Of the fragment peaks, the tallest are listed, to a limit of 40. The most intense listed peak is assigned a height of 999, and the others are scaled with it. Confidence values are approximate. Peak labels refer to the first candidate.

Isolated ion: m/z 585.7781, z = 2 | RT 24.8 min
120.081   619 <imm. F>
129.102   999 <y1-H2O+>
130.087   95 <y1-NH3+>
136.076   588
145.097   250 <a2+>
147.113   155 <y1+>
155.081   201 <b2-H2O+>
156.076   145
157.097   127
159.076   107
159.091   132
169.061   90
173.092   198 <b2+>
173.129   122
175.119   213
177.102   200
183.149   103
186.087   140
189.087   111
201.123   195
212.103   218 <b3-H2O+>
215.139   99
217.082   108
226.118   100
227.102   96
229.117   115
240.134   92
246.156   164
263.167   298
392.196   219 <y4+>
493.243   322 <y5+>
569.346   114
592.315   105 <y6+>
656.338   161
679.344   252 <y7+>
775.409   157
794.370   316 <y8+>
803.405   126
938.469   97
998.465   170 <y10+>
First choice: ATGFDSVTGGMK
Match confidence: high, 99%
Other candidates: none close
Formula: C49H79N13O18S
Precursor error: +2.5 ppm
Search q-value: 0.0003

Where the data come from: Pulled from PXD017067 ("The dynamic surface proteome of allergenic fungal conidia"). Experimental condition: organism: Alternaria alternata; material: resting conidia. Protease for the digest: trypsin. Spectrometer: Q Exactive.